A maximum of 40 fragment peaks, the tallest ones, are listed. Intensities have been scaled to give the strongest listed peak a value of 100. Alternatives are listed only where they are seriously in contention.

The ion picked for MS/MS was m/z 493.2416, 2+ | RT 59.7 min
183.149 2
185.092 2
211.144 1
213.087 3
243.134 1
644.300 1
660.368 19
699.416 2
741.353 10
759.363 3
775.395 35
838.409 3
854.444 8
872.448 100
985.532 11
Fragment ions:
- y_7, 741.353
- y_8, 838.409
Candidate: FPNASEAHL 90%
Modified residues: none
Monoisotopic mass: 984.4665 Da
Error: +2.2 ppm
Intensity explained: 6%
Precursor neutral mass: 984.469 Da

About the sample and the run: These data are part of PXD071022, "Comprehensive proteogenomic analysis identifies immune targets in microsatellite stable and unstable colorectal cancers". Origin (species): Homo sapiens. Recorded for this sample: material: primary tumor tissue (rectum); clinical group: rectum adenocarcinoma; extract: HLA class I peptides (W6/32 immunoprecipitation). A protease was not used on the sample before the peptides were measured. The instrument used was Orbitrap Ascend.